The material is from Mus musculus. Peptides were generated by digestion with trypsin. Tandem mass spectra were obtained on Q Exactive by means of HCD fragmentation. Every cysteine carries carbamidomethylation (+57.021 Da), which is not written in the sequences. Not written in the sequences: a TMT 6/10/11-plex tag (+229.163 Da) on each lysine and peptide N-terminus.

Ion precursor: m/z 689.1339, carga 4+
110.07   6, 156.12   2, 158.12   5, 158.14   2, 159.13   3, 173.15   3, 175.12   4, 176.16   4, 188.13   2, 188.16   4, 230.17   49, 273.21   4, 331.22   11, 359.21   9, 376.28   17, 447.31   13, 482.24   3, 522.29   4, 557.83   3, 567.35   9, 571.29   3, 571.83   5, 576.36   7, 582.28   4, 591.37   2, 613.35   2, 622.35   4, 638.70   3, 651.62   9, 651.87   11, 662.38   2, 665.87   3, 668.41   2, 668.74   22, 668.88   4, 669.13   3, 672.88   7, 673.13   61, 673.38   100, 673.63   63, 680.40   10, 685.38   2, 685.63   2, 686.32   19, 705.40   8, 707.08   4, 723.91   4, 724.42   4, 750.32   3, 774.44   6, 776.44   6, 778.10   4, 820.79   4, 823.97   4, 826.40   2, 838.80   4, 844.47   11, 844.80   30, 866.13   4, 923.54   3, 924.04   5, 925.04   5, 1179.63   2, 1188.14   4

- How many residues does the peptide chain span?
  It contains 16 residues.

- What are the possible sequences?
  EM(ox)EDKVTSPEKAEEAK
Estimated probability: 99%

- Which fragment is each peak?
  230.17,intact tag
331.22,a1
359.21,b1
376.28,y1
447.31,y2
567.35,y6^2
571.29,b3-CH4SO
576.36,y3
668.74,y12^3
673.13,precursor-CH4SO^4
673.38,precursor-CH4SO^4+i
673.63,precursor-CH4SO^4+2i
680.40,y8^2
686.32,b4-CH4SO
705.40,y4
707.08,y13^3
723.91,y9^2
724.42,y9^2+i
750.32,b4
774.44,y10^2
776.44,y5
823.97,y11^2

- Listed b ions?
  b1 and b4.

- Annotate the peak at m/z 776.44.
  The peak at m/z 776.44 belongs to y5, i.e. the last 5 residues (AEEAK), charge 1+.

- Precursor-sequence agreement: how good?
  Using the theoretical m/z of 689.1317, one obtains an error of +3.2 ppm.